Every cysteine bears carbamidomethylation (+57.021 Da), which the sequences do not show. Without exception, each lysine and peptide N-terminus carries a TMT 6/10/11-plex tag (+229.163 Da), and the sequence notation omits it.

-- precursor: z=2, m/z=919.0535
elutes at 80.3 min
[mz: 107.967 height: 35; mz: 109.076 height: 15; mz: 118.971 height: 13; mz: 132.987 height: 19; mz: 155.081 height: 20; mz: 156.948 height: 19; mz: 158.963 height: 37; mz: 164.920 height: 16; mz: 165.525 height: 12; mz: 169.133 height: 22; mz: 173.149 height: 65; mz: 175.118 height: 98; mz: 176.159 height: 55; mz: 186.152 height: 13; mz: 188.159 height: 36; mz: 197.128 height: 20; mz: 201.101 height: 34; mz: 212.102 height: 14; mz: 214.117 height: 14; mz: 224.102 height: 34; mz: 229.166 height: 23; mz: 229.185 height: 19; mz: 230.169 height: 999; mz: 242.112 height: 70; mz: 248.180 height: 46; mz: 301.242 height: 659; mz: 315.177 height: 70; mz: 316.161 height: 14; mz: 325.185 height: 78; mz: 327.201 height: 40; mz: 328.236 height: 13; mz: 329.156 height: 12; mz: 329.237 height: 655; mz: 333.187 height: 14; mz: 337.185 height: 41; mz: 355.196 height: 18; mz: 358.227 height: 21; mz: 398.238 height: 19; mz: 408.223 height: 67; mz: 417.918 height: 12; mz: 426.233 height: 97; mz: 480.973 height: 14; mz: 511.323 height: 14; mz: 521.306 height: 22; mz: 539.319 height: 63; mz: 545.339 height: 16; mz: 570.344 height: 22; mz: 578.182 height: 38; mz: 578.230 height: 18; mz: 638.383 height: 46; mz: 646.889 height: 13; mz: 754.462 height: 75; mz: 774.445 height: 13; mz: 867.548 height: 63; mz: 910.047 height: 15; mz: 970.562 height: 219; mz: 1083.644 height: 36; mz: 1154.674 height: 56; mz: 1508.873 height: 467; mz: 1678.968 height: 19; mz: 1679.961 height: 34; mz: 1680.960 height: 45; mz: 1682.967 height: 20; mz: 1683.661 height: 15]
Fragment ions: 155.081: internal PG; 169.133: internal PV-CO; 175.118: y(1); 197.128: internal PV; 224.102: internal PGS-H2O; 230.169: tag ion; 242.112: internal PGS; 301.242: a(1); 315.177: y(3)-H2O; 316.161: y(3)-NH3; 325.185: internal PVQ; 329.237: b(1); 333.187: y(3); 355.196: internal PGSI; 426.233: internal PVQT; 539.319: internal PVQTL; 545.339: y(5); 570.344: b(4); 638.383: internal PVQTLV; 754.462: b(6); 774.445: y(7); 867.548: b(7); 910.047: precursor-H2O^2; 970.562: y(9); 1083.644: y(10); 1154.674: y(11); 1508.873: y(15)
Plausible peptides: {"VPGSIALPVQTLVSAR": 0.99}
Modifications: only the fixed ones; Chemical formula: C80[13C]4H146N21[15N]O23; Precursor error: -6.1 ppm; Cleavages seen: 9 of 15; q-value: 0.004; Measured neutral mass: 1836.092 Da; Order not shown by the fragments: P2-S4, P8-V9, Q10-T11, L12-V13, S14-A15

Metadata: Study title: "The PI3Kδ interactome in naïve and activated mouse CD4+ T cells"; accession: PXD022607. Biological source: Mus musculus. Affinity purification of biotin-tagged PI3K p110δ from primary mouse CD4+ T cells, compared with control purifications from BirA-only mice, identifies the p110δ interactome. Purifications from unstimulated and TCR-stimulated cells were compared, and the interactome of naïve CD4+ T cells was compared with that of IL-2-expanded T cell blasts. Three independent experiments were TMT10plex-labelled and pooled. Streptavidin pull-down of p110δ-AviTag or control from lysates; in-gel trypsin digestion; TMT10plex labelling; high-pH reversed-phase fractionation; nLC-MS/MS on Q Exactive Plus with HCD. Experimental condition: material: CD4+ T cell blasts; extract: streptavidin affinity purification; mixed: p110δ-AviTag vs control pull-down, unstimulated vs TCR-stimulated. The digest was prepared with trypsin. Mass spectrometer: Q Exactive Plus. Fragmentation method: HCD.